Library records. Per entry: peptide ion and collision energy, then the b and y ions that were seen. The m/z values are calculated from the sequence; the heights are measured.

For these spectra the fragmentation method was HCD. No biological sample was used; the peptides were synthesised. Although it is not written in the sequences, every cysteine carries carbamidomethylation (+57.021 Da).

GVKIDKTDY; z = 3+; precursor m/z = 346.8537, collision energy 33
157.097[29] b2,
182.081[100] y1,
297.108[20] y2,
398.156[11] y3,
398.276[18] b4,
441.732[24] y7(2+),
513.303[11] b5,
526.251[34] y4,
641.278[58] y5,
754.362[37] y6

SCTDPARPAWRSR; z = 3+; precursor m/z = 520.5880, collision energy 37
175.119[15] y1,
248.070[19] b2,
262.151[5] y2,
386.714[6] y6(2+),
500.283[4] y8(2+),
548.810[100] y9(2+),
606.323[9] y10(2+),
656.847[34] y11(2+),
736.862[4] y12(2+),
772.421[8] y6

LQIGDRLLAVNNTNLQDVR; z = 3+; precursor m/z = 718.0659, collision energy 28
175.119[10] y1,
242.150[78] b2,
274.187[49] y2,
355.234[8] b3,
389.214[13] y3,
398.737[5] b7(2+),
423.227[1] y7(2+),
455.279[6] b8(2+),
490.798[12] b9(2+),
517.273[22] y4,
537.270[4] y9(2+),
540.332[6] b10(2+),
586.805[1] y10(2+),
597.354[3] b11(2+),
630.357[21] y5,
654.375[4] b12(2+),
683.383[4] b6,
704.899[6] b13(2+),
744.400[42] y6,
796.468[10] b7,
813.458[4] y14(2+),
818.462[4] b15(2+),
845.448[24] y7,
870.971[4] y15(2+),
899.482[44] y16(2+),
909.552[14] b8,
940.005[4] b17(2+),
956.024[100] y17(2+),
959.490[25] y8,
980.589[37] b9,
1020.053[3] y18(2+),
1073.533[28] y9,
1079.657[27] b10,
1172.602[4] y10,
1193.700[9] b11,
1243.639[4] y11,
1307.743[1] b12